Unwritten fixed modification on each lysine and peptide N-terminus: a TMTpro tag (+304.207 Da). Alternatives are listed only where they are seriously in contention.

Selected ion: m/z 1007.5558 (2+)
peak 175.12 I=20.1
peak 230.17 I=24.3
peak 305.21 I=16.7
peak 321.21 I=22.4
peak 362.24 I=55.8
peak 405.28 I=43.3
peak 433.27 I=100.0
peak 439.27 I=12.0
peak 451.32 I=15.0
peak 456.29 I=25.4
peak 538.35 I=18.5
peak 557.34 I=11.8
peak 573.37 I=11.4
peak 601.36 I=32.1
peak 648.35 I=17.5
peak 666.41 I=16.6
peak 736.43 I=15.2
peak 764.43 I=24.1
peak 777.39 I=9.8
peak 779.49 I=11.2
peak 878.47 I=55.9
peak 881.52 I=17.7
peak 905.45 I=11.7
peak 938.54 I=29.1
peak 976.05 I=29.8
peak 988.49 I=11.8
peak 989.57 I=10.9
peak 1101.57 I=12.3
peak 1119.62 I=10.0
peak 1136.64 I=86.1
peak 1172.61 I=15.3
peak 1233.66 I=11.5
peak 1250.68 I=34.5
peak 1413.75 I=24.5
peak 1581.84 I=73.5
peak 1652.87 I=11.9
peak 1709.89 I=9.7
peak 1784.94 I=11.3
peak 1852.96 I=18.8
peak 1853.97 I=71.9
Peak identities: 175.12 = y1 | 305.21 = whole tag | 362.24 = b1 | 405.28 = a2 | 433.27 = b2 | 439.27 = y4-NH3 | 456.29 = y4 | 557.34 = y5 | 573.37 = a4 | 601.36 = b4 | 736.43 = a5 | 764.43 = b5 | 878.47 = b6 | 881.52 = y8 | 938.54 = y9 | 1119.62 = y11-NH3 | 1136.64 = y11 | 1233.66 = y12-NH3 | 1250.68 = y12 | 1413.75 = y13 | 1581.84 = y15 | 1652.87 = y16
Proposed peptides: {"GAPAYNPTGPQVTPLAR": 0.99}
Theoretical neutral mass: 2013.0968 Da; Precursor error: +0.1 ppm; Matched intensity: 68%; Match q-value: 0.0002; Protein: LIM domain-binding protein 3 (Ldb3, Q9JKS4); Location: 513-529; Taxon: Mus musculus; Residues the ladder does not order: P3-A4, P7-T8, P10-V12, P14-A16

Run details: Derived from Mus musculus. Recorded for this sample: strain: C57BL/6J; genotype: wild type; mixed in run: ages 6, 15, 24 and 30 months. The enzyme used for digestion was trypsin. Spectra were acquired on Orbitrap Fusion Lumos.